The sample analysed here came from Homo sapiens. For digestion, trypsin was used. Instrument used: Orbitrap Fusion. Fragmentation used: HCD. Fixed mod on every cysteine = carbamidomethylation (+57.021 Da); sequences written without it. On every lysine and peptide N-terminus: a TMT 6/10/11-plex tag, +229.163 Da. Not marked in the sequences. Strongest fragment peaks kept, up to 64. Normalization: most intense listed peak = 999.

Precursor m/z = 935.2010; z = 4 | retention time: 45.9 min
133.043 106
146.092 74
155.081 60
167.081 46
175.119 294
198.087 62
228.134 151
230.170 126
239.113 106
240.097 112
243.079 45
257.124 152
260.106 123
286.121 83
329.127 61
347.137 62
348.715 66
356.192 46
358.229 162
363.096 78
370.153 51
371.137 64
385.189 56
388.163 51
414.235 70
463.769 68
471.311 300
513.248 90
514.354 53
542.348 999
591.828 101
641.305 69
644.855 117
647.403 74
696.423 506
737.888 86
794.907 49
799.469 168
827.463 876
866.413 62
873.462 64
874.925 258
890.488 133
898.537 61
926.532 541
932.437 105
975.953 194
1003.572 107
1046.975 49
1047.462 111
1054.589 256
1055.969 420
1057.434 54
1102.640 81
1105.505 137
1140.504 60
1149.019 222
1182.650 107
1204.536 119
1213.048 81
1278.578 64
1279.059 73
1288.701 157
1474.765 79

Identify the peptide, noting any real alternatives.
{"QLAPGMVQQMQSVCSDCNGEGEVINEKDR": "99%"}

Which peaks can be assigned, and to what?
133.043 is imm. C(cam), 155.081 is internal PG, 175.119 is y1, 228.134 is internal VQ, 230.170 is intact tag, 257.124 is internal QQ, 260.106 is internal QM, 286.121 is internal PGM, 329.127 is internal MQS-H2O, 347.137 is internal MQS, 356.192 is internal VQQ, 358.229 is b1, 363.096 is internal CSD, 385.189 is internal PGMV, 388.163 is internal QQM, 471.311 is b2, 513.248 is internal PGMVQ, 514.354 is a3, 542.348 is b3, 641.305 is internal PGMVQQ, 644.855 is y9^2, 647.403 is y3, 696.423 is b5, 737.888 is y11^2, 794.907 is y12^2, 799.469 is a6, 827.463 is b6, 866.413 is y13-NH3^2, 873.462 is y5-NH3, 874.925 is y13^2, 890.488 is y5, 898.537 is a7, 926.532 is b7, 932.437 is y14^2, 975.953 is y15^2, 1003.572 is y6, 1047.462 is y16-NH3^2, 1054.589 is b8, 1055.969 is y16^2, 1102.640 is y7, 1105.505 is y17^2, 1140.504 is y18-NH3^2, 1149.019 is y18^2, 1182.650 is b9, 1204.536 is y19-NH3^2, 1213.048 is y19^2, 1278.578 is y20^2, 1288.701 is y9, 1474.765 is y11

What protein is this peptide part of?
DnaJ homolog subfamily A member 2 (DNAJA2, O60884), residues 173 to 201.